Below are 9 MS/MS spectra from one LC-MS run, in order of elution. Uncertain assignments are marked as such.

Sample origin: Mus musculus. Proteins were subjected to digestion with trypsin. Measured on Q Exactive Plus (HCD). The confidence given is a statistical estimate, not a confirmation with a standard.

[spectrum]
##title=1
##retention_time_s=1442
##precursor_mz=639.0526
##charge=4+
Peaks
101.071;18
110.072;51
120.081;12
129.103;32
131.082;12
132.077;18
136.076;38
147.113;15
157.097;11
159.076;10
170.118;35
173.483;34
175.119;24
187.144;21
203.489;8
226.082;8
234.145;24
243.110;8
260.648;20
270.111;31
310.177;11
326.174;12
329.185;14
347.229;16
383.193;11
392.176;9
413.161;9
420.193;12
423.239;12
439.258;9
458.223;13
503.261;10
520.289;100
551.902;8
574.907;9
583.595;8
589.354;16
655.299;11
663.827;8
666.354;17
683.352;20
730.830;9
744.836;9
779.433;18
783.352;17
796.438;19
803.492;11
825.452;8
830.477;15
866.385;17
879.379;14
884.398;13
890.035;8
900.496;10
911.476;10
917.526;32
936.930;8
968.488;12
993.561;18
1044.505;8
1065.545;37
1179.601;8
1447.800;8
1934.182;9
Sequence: NQSHK(hib)EMHC(cam)LHPGDLYPFTR
Probability correct: 80%
Also possible: none of these, 20%
Peak labels: 175.119 y1, 423.239 y3, 520.289 y4, 260.648 y4^2+, 683.352 y5, 796.438 y6, 911.476 y7, 968.488 y8, 1065.545 y9, 936.930 y15^2+, 243.110 b2, 744.836 b11^2+, 879.379 b14^2+, 503.261 y4-NH3, 226.082 b2-NH3, 270.111 internal-PGD, 383.193 internal-PGDL, 101.071 Imm-Q, 110.072 Imm-H, 120.081 Imm-F, 136.076 Imm-Y

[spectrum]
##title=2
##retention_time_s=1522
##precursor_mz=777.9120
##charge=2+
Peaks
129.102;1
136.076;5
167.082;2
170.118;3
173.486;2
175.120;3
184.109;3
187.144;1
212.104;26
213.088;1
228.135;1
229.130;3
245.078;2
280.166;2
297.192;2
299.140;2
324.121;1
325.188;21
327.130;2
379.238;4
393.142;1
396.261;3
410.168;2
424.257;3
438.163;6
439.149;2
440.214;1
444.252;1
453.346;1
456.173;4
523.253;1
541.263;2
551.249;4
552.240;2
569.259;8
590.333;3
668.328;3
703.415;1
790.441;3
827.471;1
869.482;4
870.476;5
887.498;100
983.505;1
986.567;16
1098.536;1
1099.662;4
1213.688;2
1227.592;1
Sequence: EDPNLVPSISNK(hib)R
Probability correct: 90%
Peak labels: 175.120 y1, 590.333 y4, 703.415 y5, 790.441 y6, 887.498 y7, 444.252 y7^2+, 986.567 y8, 1213.688 y10, 245.078 b2, 456.173 b4, 569.259 b5, 668.328 b6, 869.482 y7-H2O, 870.476 y7-NH3, 324.121 b3-H2O, 438.163 b4-H2O, 439.149 b4-NH3, 551.249 b5-H2O, 541.263 a5, 184.109 internal-PN-CO, 212.104 internal-PN, 213.088 internal-DP, 228.135 internal-NL, 325.188 internal-PNL, 327.130 internal-DPN, 424.257 internal-PNLV, 440.214 internal-DPNL

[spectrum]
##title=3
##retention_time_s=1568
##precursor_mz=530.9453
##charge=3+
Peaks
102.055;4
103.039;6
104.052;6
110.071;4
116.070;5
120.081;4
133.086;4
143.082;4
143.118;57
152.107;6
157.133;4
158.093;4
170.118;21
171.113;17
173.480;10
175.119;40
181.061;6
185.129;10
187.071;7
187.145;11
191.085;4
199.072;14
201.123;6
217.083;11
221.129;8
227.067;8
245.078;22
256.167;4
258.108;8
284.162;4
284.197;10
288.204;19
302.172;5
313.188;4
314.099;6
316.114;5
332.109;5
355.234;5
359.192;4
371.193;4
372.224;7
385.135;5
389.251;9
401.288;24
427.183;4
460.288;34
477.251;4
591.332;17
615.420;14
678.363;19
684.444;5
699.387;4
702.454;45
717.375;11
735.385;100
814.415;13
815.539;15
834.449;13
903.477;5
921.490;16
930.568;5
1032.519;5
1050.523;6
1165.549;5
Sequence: GILAADESVGSMAK(hib)R
Probability correct: 90%
Peak labels: 175.119 y1, 389.251 y2, 460.288 y3, 591.332 y4, 678.363 y5, 735.385 y6, 834.449 y7, 921.490 y8, 1050.523 y9, 1165.549 y10, 171.113 b2, 284.197 b3, 355.234 b4, 158.093 y1-NH3, 372.224 y2-NH3, 717.375 y6-H2O, 359.192 y6-H2O^2+, 903.477 y8-H2O, 1032.519 y9-H2O, 143.118 a2, 143.082 internal-AA, 157.133 internal-LA-CO, 185.129 internal-LA, 187.071 internal-AD, 199.072 internal-ES-H2O, 217.083 internal-ES, 227.067 internal-DE-H2O, 245.078 internal-DE, 256.167 internal-LAA, 258.108 internal-AAD, 314.099 internal-DES-H2O, 316.114 internal-ADE, 332.109 internal-DES, 371.193 internal-LAAD, 102.055 Imm-E, 104.052 Imm-M

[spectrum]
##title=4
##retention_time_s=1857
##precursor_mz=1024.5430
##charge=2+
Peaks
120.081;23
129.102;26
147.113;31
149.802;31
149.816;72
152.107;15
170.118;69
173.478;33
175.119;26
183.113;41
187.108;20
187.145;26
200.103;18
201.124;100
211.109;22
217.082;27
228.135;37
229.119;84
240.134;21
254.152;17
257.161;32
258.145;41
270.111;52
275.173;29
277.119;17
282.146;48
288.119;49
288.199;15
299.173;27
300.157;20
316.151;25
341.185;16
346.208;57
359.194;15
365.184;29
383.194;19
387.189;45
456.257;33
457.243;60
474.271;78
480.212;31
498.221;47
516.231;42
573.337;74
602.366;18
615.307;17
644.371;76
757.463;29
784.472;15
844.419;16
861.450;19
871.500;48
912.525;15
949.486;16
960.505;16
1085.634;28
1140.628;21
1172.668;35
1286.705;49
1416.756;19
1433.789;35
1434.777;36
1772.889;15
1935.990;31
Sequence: EVATDVFNSK(hib)NLAVQAQK
Probability correct: 90%
Peak labels: 147.113 y1, 275.173 y2, 346.208 y3, 474.271 y4, 573.337 y5, 644.371 y6, 757.463 y7, 871.500 y8, 1085.634 y9, 1172.668 y10, 1286.705 y11, 1433.789 y12, 229.119 b2, 300.157 b3, 516.231 b5, 615.307 b6, 129.102 y1-H2O, 257.161 y2-H2O, 258.145 y2-NH3, 456.257 y4-H2O, 457.243 y4-NH3, 1416.756 y12-NH3, 211.109 b2-H2O, 282.146 b3-H2O, 383.194 b4-H2O, 498.221 b5-H2O, 201.124 a2, 200.103 internal-QA, 217.082 internal-TD, 228.135 internal-NL, 270.111 internal-ATD-H2O, 288.119 internal-ATD, 299.173 internal-NLA, 316.151 internal-TDV, 387.189 internal-VATD, 120.081 Imm-F

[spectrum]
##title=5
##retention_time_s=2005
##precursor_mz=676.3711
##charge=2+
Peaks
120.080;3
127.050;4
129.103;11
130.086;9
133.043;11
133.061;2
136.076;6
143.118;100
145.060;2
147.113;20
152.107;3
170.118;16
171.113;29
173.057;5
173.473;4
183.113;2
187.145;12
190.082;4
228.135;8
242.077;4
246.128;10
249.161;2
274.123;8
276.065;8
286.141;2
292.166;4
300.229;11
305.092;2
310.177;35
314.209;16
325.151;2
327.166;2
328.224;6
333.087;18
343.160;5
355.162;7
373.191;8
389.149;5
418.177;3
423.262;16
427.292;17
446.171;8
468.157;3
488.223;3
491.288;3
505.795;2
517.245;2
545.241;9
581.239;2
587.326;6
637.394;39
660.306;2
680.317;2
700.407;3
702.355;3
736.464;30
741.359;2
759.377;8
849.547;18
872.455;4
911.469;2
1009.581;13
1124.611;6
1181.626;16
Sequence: GLGDC(cam)LVK(hib)IYK
Probability correct: 90%
Peak labels: 147.113 y1, 310.177 y2, 423.262 y3, 637.394 y4, 736.464 y5, 849.547 y6, 1009.581 y7, 1124.611 y8, 1181.626 y9, 171.113 b2, 228.135 b3, 343.160 b4, 129.103 y1-H2O, 130.086 y1-NH3, 292.166 y2-H2O, 325.151 b4-H2O, 911.469 b8-H2O, 143.118 a2, 145.060 internal-GD-CO, 173.057 internal-GD, 246.128 internal-C(cam)L-CO, 274.123 internal-C(cam)L, 276.065 internal-DC(cam), 286.141 internal-LGD, 300.229 internal-K(hib)I-CO, 314.209 internal-VK(hib), 328.224 internal-K(hib)I, 333.087 internal-GDC(cam), 373.191 internal-C(cam)LV, 389.149 internal-DC(cam)L, 427.292 internal-LVK(hib), 446.171 internal-LGDC(cam), 491.288 internal-K(hib)IY, 587.326 internal-C(cam)LVK(hib), 133.043 Imm-C(cam), 136.076 Imm-Y

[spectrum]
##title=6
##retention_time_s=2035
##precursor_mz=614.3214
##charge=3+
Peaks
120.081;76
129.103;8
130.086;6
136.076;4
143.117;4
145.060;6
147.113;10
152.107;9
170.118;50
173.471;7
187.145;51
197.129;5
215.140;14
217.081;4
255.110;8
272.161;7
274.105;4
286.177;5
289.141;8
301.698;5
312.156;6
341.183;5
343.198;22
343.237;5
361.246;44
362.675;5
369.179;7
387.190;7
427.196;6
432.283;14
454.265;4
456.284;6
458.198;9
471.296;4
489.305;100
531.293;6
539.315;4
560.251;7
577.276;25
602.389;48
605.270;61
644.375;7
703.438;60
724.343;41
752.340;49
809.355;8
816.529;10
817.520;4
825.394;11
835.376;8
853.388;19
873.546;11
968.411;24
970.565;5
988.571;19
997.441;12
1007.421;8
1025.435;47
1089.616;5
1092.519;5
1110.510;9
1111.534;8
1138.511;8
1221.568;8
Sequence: DREGFFTN(deam)GLTLGAK(hib)K
Probability correct: 90%
Peak labels: 147.113 y1, 361.246 y2, 432.283 y3, 489.305 y4, 602.389 y5, 301.698 y5^2+, 703.438 y6, 816.529 y7, 873.546 y8, 988.571 y9, 1089.616 y10, 458.198 b4, 605.270 b5, 752.340 b6, 853.388 b7, 427.196 b7^2+, 968.411 b8, 1025.435 b9, 1138.511 b10, 129.103 y1-H2O, 130.086 y1-NH3, 343.237 y2-H2O, 471.296 y4-H2O, 970.565 y9-H2O, 255.110 b2-NH3, 835.376 b7-H2O, 1007.421 b9-H2O, 1221.568 b11-H2O, 577.276 a5, 724.343 a6, 825.394 a7, 997.441 a9, 187.145 internal-LT-CO, 197.129 internal-LT-H2O, 215.140 internal-LT, 217.081 internal-TN(deam), 272.161 internal-GLT, 274.105 internal-TN(deam)G, 286.177 internal-AK(hib), 343.198 internal-GAK(hib), 387.190 internal-TN(deam)GL, 456.284 internal-LGAK(hib), 120.081 Imm-F

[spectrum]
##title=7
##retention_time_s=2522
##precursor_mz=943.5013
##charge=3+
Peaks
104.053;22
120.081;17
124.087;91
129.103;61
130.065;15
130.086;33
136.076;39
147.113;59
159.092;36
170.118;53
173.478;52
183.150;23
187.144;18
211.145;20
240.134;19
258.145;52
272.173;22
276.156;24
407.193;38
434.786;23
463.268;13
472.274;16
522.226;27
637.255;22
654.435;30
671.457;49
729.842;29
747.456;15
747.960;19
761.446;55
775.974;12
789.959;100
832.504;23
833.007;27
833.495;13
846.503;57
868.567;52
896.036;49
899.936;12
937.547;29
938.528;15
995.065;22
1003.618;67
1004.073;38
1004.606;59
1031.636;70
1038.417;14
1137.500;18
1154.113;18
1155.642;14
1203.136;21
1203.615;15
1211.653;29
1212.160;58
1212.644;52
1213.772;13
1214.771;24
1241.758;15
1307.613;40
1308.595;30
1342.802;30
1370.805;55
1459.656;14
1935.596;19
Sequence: RGILTLK(hib)YPIEHGIITNWDDMEK
Probability correct: 90%
Peak labels: 147.113 y1, 276.156 y2, 407.193 y3, 522.226 y4, 637.255 y5, 1038.417 y8, 729.842 y12^2+, 654.435 b6, 868.567 b7, 434.786 b7^2+, 1031.636 b8, 1241.758 b10, 1370.805 b11, 896.036 b15^2+, 1154.113 b19^2+, 1211.653 b20^2+, 129.103 y1-H2O, 130.086 y1-NH3, 258.145 y2-H2O, 937.547 b16-H2O^2+, 995.065 b17-NH3^2+, 1203.136 b20-NH3^2+, 1213.772 a10, 104.053 Imm-M, 136.076 Imm-Y, 159.092 Imm-W, 1212.160 b20^2+ 13C

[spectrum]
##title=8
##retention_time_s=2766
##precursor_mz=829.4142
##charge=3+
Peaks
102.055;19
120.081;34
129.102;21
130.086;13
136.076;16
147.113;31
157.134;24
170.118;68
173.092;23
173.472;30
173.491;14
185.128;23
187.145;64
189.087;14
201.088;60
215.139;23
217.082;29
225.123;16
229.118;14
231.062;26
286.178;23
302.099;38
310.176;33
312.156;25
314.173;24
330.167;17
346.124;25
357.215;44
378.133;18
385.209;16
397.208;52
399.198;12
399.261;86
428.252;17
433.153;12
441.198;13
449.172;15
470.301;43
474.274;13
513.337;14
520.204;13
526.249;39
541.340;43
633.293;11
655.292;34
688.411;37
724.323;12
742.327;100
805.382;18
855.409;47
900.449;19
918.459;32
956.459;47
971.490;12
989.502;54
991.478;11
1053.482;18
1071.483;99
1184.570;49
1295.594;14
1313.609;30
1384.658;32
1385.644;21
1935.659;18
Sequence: LAK(hib)AAFDDAIAELDTLSEESYK
Probability correct: 90%
Peak labels: 147.113 y1, 310.176 y2, 397.208 y3, 526.249 y4, 655.292 y5, 742.327 y6, 855.409 y7, 956.459 y8, 1071.483 y9, 1184.570 y10, 1313.609 y11, 1384.658 y12, 185.128 b2, 399.261 b3, 470.301 b4, 541.340 b5, 688.411 b6, 918.459 b8, 989.502 b9, 129.102 y1-H2O, 130.086 y1-NH3, 724.323 y6-H2O, 1053.482 y9-H2O, 1295.594 y11-H2O, 900.449 b8-H2O, 971.490 b9-H2O, 157.134 a2, 513.337 a5, 173.092 internal-AE-CO, 187.145 internal-TL-CO, 189.087 internal-DT-CO, 201.088 internal-AE, 215.139 internal-TL, 217.082 internal-DT, 229.118 internal-LD, 231.062 internal-DD, 286.178 internal-AK(hib), 302.099 internal-DDA, 312.156 internal-LDT-H2O, 314.173 internal-IAE, 330.167 internal-LDT, 346.124 internal-SEE, 357.215 internal-AK(hib)A, 378.133 internal-FDD, 385.209 internal-AIAE, 428.252 internal-AK(hib)AA, 102.055 Imm-E, 120.081 Imm-F, 136.076 Imm-Y

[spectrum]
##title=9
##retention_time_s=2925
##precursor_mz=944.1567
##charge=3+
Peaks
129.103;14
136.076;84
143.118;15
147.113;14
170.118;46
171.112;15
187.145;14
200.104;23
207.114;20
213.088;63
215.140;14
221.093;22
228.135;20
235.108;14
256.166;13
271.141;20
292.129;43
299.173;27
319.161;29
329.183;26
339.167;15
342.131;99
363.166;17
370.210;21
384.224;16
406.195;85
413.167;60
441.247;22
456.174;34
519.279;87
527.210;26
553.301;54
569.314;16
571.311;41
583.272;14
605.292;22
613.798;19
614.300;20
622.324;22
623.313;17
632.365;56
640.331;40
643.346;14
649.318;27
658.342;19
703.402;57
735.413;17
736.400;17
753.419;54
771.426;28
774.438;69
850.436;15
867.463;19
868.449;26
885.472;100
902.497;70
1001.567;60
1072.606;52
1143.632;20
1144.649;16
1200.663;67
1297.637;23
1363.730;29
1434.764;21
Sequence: ELNK(hib)SINPDEAVAYGAAVQAAILSGDK
Probability correct: 90%
Peak labels: 147.113 y1, 319.161 y3, 406.195 y4, 519.279 y5, 632.365 y6, 703.402 y7, 774.438 y8, 902.497 y9, 1001.567 y10, 1072.606 y11, 1143.632 y12, 1200.663 y13, 1363.730 y14, 1434.764 y15, 867.463 y18^2+, 571.311 b4, 658.342 b5, 771.426 b6, 885.472 b7, 613.798 b10^2+, 1297.637 b11, 649.318 b11^2+, 129.103 y1-H2O, 339.167 b3-H2O, 553.301 b4-H2O, 640.331 b5-H2O, 753.419 b6-H2O, 868.449 b7-NH3, 605.292 b10-NH3^2+, 215.140 a2, 329.183 a3, 143.118 internal-AV-CO, 171.112 internal-AV, 200.104 internal-QA, 207.114 internal-AY-CO, 213.088 internal-PD, 221.093 internal-YG, 228.135 internal-LN, 235.108 internal-AY, 256.166 internal-AAI, 271.141 internal-QAA, 292.129 internal-AYG, 299.173 internal-AVQ, 342.131 internal-PDE, 363.166 internal-AYGA, 370.210 internal-AAVQ, 384.224 internal-QAAI, 413.167 internal-PDEA, 456.174 internal-NPDE, 583.272 internal-PDEAVA, 136.076 Imm-Y, 614.300 b10^2+ 13C